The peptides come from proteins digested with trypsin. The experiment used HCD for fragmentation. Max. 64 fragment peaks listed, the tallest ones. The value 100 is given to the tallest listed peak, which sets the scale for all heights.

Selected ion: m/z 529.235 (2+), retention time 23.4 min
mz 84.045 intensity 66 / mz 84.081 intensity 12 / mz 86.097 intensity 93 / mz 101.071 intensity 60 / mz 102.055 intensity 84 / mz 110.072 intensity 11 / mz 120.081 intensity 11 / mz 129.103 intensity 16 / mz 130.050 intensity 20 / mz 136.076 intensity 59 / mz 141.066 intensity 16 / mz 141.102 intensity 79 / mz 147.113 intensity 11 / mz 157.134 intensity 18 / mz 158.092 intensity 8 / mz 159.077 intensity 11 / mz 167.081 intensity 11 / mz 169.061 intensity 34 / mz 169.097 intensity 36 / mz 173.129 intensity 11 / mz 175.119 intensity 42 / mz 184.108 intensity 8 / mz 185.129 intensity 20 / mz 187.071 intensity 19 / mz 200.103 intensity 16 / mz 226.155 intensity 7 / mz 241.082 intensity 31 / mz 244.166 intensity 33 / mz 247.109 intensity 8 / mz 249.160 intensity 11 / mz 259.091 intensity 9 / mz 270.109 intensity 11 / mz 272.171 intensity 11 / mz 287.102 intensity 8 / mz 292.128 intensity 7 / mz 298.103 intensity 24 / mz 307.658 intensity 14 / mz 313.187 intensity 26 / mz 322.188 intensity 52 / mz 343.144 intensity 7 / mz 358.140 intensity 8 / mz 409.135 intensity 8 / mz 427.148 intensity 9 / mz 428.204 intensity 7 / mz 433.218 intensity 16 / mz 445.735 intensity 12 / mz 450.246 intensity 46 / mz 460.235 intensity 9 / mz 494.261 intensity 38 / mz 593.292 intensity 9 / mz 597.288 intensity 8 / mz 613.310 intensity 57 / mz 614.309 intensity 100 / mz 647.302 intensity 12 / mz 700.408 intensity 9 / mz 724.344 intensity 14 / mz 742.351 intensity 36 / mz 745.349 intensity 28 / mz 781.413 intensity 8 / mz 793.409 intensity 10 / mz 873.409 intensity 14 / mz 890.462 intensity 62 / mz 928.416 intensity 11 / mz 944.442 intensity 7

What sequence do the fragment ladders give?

Neutral mass 1056.455 Da (precursor m/z 529.235, 2+).

y series read C-terminus first; origin at water plus a proton (19.018):
y1 175.119: +156.101 = R
y2 322.188: +147.069 = F
y3 450.246: +128.058 = Q
y4 613.310: +163.064 = Y
y5 742.351: +129.041 = E
y(n) 928.416: +186.065 = a gap consistent with W, or A + D, or E + G
From the final y ion to the full peptide (MH+): 129.05 = E

That gives E[186.065]EYQFR; these steps do not settle the rest.

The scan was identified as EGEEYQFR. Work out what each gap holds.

The gap of 186.065 is GE, calculated 186.064.
Whole peptide: calculated 1056.451 Da, measured 1056.455.

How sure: secure, 99%
Assignments: immonium E-H2O (84.045), immonium Q (101.071), a1 (102.055), immonium F (120.081), immonium Y (136.076), y1-NH3 (158.092), a2 (159.077), b2-H2O (169.061), y1 (175.119), b2 (187.071), b3-H2O (298.103), y2 (322.188), b4-H2O (427.148), y3-NH3 (433.218), y3 (450.246), y4 (613.310), y5-H2O (724.344), y5 (742.351), y7 (928.416)
Likely co-fragmented peptide: IAQMPMNPR/2 at m/z 529.27, with b2 (185.129), y2 (272.171), b3 (313.187), y5 (614.309), y6 (745.349), y7 (873.409), y8 (944.442)